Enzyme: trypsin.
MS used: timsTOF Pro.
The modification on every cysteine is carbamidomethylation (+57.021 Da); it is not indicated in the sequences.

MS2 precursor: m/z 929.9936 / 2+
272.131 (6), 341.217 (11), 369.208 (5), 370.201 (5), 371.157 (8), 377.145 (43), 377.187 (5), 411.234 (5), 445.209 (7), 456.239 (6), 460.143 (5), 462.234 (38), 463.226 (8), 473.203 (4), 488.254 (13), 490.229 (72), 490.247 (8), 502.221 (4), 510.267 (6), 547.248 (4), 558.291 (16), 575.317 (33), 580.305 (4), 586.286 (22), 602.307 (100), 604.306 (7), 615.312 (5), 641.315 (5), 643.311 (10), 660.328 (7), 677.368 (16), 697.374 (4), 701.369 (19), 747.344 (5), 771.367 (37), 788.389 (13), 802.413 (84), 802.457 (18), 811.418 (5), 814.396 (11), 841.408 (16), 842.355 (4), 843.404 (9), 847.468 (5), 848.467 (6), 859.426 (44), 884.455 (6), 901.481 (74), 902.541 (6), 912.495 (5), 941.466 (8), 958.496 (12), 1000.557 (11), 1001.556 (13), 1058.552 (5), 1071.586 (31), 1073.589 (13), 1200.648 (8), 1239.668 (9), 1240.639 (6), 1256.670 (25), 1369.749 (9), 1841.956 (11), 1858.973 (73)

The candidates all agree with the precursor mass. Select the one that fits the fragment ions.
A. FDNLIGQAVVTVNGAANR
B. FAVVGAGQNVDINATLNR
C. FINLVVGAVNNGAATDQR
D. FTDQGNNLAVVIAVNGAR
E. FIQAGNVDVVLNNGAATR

A

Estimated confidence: 99%
Peak labels:
y2-NH3	272.131
internal NLI	341.217
b3	377.145
a4	462.234
b4-NH3	473.203
y5	488.254
b4	490.229
b5-NH3	586.286
y6	602.307
b6-NH3	643.311
b6	660.328
y7	701.369
b7-NH3	771.367
b7	788.389
y8	802.413
b8-H2O	841.408
b8	859.426
y9-NH3	884.455
y9	901.481
b9-NH3	941.466
b9	958.496
y10	1000.557
y10+i	1001.556
y11	1071.586
b12-H2O	1239.668
b12-NH3	1240.639
y13	1256.670
y14	1369.749
precursor	1858.973